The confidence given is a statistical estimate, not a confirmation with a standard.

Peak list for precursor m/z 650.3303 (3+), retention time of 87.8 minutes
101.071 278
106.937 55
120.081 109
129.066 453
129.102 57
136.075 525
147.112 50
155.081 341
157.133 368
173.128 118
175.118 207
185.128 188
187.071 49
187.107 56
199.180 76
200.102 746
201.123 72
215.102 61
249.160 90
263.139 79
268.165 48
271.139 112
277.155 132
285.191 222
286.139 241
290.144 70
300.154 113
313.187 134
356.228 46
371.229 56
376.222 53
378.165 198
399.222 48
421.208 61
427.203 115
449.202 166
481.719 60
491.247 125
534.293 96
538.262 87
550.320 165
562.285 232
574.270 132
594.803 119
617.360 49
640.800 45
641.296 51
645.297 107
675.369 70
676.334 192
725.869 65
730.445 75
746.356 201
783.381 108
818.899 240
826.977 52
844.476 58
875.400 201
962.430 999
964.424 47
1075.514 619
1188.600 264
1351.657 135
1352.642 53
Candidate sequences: {"GAAIADVYLISETAFHDR": "secure"}
PTMs: none; Elemental formula: C87H133N23O28; Theoretical neutral mass: 1947.9690 Da; Precursor mass error: +0.0 ppm; Matched intensity: 81%; Bond coverage: 15 of 17; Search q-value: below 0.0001; Protein: Nucleoside phosphorylase domain-containing protein (MARPO_0026s0093, A0A2R6XAS6); Residues: 114-131; Observed mass: 1947.969 Da
What each peak is:
a2: 101.071
F immonium: 120.081
b2: 129.066
Y immonium: 136.075
int. AI-CO: 157.133
int. IS-CO: 173.128
y1: 175.118
int. AI: 185.128
int. AD: 187.071
int. DV-CO: 187.107
b3: 200.102
int. IS: 201.123
int. DV: 215.102
int. YL-CO: 249.160
int. VY: 263.139
int. YL: 277.155
a4: 285.191
int. ADV: 286.139
y2: 290.144
int. IAD: 300.154
b4: 313.187
int. VYL: 376.222
int. DVY: 378.165
int. IADV: 399.222
y3: 427.203
int. ADVY: 449.202
y8^2: 481.719
int. DVYL: 491.247
y9^2: 538.262
y4: 574.270
y10^2: 594.803
y11^2: 676.334
y12^2: 725.869
y6: 746.356
y13^2: 783.381
y14^2: 818.899
y7: 875.400
y8: 962.430
y9: 1075.514
y10: 1188.600
y11: 1351.657

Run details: Biological source: Marchantia polymorpha. Experimental condition: run type: fraction series; material: thallus with rhizoids; pooled conditions: Tak-1, Tak-2, Mpfer-1, Mpmri-1; extract: strong cation exchange fractionation; fraction: SCX fraction 8. Digestion: trypsin. Fragmentation was carried out by HCD, with Q Exactive Plus as the instrument.